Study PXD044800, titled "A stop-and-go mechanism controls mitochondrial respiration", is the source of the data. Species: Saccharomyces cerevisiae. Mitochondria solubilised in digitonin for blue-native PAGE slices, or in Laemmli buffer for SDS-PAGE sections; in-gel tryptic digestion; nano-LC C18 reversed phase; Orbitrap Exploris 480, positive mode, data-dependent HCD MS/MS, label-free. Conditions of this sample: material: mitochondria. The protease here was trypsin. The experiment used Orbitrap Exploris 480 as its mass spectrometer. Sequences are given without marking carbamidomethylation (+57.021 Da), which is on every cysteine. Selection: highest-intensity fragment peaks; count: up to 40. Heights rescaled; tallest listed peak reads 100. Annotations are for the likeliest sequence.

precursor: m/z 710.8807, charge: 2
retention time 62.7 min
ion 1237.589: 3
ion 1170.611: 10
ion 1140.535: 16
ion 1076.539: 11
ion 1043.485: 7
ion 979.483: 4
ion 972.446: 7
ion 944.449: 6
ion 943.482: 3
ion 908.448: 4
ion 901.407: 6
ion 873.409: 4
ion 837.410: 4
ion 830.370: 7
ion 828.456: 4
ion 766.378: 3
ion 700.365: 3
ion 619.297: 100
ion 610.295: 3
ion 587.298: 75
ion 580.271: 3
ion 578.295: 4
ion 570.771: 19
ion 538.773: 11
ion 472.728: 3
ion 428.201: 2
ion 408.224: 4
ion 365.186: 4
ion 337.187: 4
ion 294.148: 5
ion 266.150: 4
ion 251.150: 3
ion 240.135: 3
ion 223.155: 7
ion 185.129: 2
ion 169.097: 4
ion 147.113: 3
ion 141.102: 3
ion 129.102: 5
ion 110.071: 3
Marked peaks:
* 700.365 = y6
* 828.456 = y7
* 943.482 = y8
* 1170.611 = y10
* 251.150 = b2
* 223.155 = a2
* 110.071 = immonium H
Likeliest peptide: HINIDKPELEGR
ID confidence: fairly high
PTMs: none
Calculated mass: 1419.7470 Da
Mass error: -0.1 ppm
Matched intensity: 9%
Backbone bonds with an ion: 4 of 11
Protein: Mitochondrial inner membrane m-AAA protease component YTA12 (YTA12, P40341)
Position in protein: 513-524
Measured neutral mass: 1419.747 Da